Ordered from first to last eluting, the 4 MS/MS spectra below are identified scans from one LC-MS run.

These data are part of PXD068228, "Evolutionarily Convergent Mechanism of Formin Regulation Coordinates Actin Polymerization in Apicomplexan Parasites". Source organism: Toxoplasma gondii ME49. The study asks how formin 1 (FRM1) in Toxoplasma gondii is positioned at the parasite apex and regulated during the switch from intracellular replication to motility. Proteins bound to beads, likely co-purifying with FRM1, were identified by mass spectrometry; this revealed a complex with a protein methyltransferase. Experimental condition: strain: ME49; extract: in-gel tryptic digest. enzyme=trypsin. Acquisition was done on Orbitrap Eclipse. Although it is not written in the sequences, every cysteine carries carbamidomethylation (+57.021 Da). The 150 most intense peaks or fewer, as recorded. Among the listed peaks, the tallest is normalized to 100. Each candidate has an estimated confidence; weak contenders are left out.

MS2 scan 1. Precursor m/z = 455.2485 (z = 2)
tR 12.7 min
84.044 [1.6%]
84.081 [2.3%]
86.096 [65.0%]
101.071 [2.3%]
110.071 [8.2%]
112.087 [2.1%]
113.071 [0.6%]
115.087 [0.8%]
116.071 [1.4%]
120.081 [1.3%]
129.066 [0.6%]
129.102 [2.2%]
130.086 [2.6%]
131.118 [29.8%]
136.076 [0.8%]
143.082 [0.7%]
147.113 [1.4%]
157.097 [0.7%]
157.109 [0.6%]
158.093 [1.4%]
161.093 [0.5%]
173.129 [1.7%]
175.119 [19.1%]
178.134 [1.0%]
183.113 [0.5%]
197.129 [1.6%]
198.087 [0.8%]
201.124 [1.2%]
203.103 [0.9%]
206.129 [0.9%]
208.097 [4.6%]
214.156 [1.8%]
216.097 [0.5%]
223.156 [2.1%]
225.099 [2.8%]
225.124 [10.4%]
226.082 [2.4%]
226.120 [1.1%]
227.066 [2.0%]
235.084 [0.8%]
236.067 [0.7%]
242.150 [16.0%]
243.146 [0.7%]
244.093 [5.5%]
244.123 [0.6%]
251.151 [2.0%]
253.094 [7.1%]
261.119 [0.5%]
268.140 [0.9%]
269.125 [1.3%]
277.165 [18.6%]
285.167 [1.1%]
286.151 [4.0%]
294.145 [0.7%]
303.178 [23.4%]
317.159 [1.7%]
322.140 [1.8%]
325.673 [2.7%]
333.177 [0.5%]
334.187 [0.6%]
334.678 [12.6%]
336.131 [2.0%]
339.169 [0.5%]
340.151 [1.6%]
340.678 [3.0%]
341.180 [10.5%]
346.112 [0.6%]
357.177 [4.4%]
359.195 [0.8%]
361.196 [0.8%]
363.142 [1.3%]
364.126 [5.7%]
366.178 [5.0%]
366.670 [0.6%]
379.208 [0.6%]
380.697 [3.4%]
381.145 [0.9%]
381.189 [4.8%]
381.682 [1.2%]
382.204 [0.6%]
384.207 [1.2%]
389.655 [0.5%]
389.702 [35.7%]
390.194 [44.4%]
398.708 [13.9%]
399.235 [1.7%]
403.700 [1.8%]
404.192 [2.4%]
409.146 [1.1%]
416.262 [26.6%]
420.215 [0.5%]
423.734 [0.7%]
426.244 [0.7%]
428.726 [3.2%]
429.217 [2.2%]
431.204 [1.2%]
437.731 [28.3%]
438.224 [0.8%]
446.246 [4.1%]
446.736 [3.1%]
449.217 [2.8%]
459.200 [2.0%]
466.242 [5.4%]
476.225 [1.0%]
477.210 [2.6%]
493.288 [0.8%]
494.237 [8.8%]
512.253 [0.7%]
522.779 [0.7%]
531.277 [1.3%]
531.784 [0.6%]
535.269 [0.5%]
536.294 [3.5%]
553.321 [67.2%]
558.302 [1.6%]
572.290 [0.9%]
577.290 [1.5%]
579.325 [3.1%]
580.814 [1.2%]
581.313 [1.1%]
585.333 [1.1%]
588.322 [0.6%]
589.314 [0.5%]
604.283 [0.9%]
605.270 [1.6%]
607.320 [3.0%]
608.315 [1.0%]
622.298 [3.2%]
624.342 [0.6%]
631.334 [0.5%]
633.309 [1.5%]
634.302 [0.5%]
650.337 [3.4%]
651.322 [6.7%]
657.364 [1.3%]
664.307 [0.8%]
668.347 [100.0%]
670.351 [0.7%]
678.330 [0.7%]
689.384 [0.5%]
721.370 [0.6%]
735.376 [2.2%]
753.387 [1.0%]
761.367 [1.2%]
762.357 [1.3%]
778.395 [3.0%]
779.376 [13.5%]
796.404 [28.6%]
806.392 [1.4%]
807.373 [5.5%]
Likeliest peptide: LQDHIQR, probability 99%
Mods: none
Theoretical neutral mass: 908.4828 Da
Backbone bonds with an ion: 6 of 6
Residues whose order the peaks leave open: none
Interpreted peaks:
ion	m/z
y1+	175.119
y2+	303.178
y3+	416.262
y4+	553.321
y4++	277.165
y5+	668.347
y5++	334.678
y6+	796.404
y6++	398.708
b2+	242.150
b3+	357.177
b4+	494.237
b5+	607.320
b6+	735.376
y1-H2O+	157.109
y1-NH3+	158.093
y2-H2O+	285.167
y2-NH3+	286.151
y3-NH3+	399.235
y4-NH3+	536.294
y5-H2O+	650.337
y5-NH3+	651.322
y5-H2O++	325.673
y6-H2O+	778.395
y6-NH3+	779.376
y6-H2O++	389.702
y6-NH3++	390.194
b2-NH3+	225.124
b3-H2O+	339.169
b3-NH3+	340.151
b4-H2O+	476.225
b4-NH3+	477.210
b5-H2O+	589.314
a2+	214.156
a4+	466.242
a5+	579.325
precursor-H2O++	446.246
precursor-NH3++	446.736
int QD-CO	216.097
int HI-CO	223.156
int DH-CO	225.099
int QD	244.093
int HI	251.151
int DH	253.094
int DHI	366.178
int HIQ	379.208
Imm-Q-NH3	84.044
Imm-L/I	86.096
Imm-Q	101.071
Imm-H	110.071
Imm-R-NH3	112.087

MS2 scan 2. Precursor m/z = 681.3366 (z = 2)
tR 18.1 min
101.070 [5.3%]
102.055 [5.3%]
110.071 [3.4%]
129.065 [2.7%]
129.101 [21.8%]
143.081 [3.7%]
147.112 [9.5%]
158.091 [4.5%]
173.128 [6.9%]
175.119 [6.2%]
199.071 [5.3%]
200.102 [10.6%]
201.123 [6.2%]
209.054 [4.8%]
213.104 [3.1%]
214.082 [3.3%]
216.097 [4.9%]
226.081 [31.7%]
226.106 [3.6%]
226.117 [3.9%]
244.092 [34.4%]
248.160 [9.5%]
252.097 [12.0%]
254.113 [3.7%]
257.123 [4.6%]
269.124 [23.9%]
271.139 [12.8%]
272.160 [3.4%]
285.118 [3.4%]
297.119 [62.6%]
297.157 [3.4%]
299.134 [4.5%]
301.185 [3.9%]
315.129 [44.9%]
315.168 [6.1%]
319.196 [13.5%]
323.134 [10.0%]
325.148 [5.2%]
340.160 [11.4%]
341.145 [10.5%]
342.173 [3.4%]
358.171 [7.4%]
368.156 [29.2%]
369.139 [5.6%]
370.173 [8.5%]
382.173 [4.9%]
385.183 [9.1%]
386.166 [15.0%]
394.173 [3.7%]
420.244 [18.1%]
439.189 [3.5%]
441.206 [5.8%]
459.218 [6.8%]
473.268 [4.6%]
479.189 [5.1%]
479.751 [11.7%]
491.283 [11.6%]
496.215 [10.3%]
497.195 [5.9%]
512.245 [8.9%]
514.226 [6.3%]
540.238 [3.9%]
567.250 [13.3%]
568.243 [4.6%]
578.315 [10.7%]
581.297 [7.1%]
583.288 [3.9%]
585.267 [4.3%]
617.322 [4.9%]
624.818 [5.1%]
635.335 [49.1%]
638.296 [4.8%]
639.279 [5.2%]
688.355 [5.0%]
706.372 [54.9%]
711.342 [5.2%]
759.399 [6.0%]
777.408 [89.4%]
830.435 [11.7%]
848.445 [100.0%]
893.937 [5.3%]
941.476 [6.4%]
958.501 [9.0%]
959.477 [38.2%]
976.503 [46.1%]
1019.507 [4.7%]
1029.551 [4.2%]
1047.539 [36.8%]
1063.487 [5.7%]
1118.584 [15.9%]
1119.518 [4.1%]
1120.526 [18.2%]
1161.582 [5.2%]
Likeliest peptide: ENAAQAAAGSATATK, probability 99%
Mods: none
Theoretical neutral mass: 1360.6583 Da
Backbone bonds with an ion: 13 of 14
Residues whose order the peaks leave open: E1-N2
Interpreted peaks:
ion	m/z
y1+	147.112
y2+	248.160
y3+	319.196
y4+	420.244
y5+	491.283
y6+	578.315
y7+	635.335
y8+	706.372
y9+	777.408
y10+	848.445
y11+	976.503
y12+	1047.539
y13+	1118.584
b2+	244.092
b3+	315.129
b4+	386.166
b5+	514.226
b6+	585.267
y1-H2O+	129.101
y3-H2O+	301.185
y5-H2O+	473.268
y7-H2O+	617.322
y8-H2O+	688.355
y9-H2O+	759.399
y10-H2O+	830.435
y11-H2O+	958.501
y11-NH3+	959.477
y11-H2O++	479.751
b2-H2O+	226.081
b3-H2O+	297.119
b4-H2O+	368.156
b4-NH3+	369.139
b5-H2O+	496.215
b5-NH3+	497.195
b6-H2O+	567.250
a1+	102.055
a2+	216.097
a4+	358.171
int AG	129.065
int AA	143.081
int AQ	200.102
int NAA	257.123
int AAQ	271.139
int NAAQ	385.183
Imm-Q	101.070

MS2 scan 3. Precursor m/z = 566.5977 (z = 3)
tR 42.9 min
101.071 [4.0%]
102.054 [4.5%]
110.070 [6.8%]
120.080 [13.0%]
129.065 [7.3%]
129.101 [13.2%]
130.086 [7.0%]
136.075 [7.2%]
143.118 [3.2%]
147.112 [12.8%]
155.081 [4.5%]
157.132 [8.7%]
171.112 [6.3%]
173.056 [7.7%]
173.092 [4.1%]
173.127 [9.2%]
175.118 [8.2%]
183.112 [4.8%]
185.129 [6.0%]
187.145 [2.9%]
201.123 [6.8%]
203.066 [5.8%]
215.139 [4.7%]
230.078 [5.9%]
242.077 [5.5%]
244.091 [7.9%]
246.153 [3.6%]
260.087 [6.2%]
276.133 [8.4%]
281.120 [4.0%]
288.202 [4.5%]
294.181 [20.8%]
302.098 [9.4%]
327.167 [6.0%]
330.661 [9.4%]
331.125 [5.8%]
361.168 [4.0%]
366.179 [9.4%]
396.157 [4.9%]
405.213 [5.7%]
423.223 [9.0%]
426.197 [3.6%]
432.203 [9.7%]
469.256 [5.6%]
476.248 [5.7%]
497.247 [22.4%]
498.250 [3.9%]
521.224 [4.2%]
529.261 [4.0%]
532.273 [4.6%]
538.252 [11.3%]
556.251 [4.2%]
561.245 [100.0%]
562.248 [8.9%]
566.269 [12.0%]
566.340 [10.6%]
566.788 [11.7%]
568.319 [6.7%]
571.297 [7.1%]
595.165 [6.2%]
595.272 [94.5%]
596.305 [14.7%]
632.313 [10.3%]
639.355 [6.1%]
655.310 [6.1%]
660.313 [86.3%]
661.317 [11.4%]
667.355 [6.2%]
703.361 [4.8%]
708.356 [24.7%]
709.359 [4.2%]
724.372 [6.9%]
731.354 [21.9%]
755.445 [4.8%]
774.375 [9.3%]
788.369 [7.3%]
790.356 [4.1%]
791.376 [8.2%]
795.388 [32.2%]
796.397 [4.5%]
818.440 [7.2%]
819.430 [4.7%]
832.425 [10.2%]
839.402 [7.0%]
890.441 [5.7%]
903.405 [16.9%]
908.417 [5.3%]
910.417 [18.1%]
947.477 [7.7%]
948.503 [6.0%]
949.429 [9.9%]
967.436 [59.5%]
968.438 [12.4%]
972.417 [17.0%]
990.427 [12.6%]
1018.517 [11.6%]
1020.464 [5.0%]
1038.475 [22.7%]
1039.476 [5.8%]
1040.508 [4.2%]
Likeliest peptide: RM(ox)GAEVAGDSIGDEFK, probability 99%
Mods: oxidation on M2
Theoretical neutral mass: 1696.7726 Da
Backbone bonds with an ion: 13 of 15
Residues whose order the peaks leave open: R1-G3
Interpreted peaks:
ion	m/z
y1+	147.112
y2+	294.181
y3+	423.223
y4+	538.252
y5+	595.272
y6+	708.356
y7+	795.388
y8+	910.417
y9+	967.436
y10+	1038.475
b3+	361.168
b4+	432.203
b5+	561.245
b6+	660.313
b6++	330.661
b7+	731.354
b7++	366.179
b8+	788.369
b9+	903.405
b10+	990.427
y1-H2O+	129.101
y1-NH3+	130.086
y3-H2O+	405.213
y4-NH3+	521.224
y9-H2O+	949.429
y10-H2O+	1020.464
b5-CH4SO+	497.247
b7-CH4SO+	667.355
b8-CH4SO+	724.372
b9-CH4SO+	839.402
b10-H2O+	972.417
a7+	703.361
int GA-CO	101.071
int GA	129.065
int VA-CO	143.118
int VA	171.112
int GD	173.056
int SI-CO	173.127
int SI-H2O	183.112
int SI	201.123
int DS	203.066
int GDS-H2O	242.077
int AGD	244.091
int GDS	260.087
int GDE	302.098
int AGDS	331.125
Imm-E	102.054
Imm-F	120.080
b5-CH4SO+ M+1	498.250
b5+ M+1	562.248
b6+ M+1	661.317
y6+ M+1	709.359
y7+ M+1	796.397
y9+ M+1	968.438
y10+ M+1	1039.476

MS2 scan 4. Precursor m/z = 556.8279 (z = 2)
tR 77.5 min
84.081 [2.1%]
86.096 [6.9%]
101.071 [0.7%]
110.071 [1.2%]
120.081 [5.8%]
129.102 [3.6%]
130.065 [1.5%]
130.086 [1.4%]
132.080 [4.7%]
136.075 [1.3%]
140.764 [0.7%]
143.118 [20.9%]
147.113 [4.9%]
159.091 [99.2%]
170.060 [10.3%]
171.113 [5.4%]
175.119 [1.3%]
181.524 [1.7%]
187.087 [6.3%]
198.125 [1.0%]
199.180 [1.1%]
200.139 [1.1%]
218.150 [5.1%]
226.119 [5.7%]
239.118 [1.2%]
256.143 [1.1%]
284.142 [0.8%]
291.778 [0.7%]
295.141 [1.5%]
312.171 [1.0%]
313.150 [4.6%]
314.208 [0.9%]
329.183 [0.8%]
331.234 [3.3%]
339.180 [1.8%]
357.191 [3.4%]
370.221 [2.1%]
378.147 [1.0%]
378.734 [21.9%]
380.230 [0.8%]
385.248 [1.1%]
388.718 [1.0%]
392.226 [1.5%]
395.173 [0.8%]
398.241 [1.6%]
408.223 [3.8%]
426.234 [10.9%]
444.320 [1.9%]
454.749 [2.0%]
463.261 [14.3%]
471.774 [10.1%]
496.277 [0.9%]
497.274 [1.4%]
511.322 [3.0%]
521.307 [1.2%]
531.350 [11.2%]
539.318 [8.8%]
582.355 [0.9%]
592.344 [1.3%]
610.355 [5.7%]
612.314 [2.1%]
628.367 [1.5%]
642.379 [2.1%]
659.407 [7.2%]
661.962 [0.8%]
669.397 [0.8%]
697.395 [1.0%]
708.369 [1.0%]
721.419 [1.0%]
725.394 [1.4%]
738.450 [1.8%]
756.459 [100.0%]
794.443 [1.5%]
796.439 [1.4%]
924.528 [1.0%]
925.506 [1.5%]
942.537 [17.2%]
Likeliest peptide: GIWPQSLIAK, probability 99%
Mods: none
Theoretical neutral mass: 1111.6390 Da
Backbone bonds with an ion: 8 of 9
Residues whose order the peaks leave open: G1-I2
Interpreted peaks:
ion	m/z
y1+	147.113
y2+	218.150
y3+	331.234
y4+	444.320
y5+	531.350
y6+	659.407
y7+	756.459
y7++	378.734
y8+	942.537
y8++	471.774
b2+	171.113
b3+	357.191
y1-H2O+	129.102
y1-NH3+	130.086
y2-H2O+	200.139
y3-NH3+	314.208
y6-NH3+	642.379
y7-H2O+	738.450
y7-NH3++	370.221
y8-H2O+	924.528
y8-NH3+	925.506
y8-NH3++	463.261
b3-H2O+	339.180
a2+	143.118
int PQ-CO	198.125
int PQ	226.119
int WP-CO	256.143
int WP	284.142
int PQS-H2O	295.141
int PQS	313.150
int QSL	329.183
int SLIA	385.248
int PQSL	426.234
int PQSLI	539.318
int PQSLIA	610.355
Imm-K-NH3	84.081
Imm-L/I	86.096
Imm-Q	101.071
Imm-W	159.091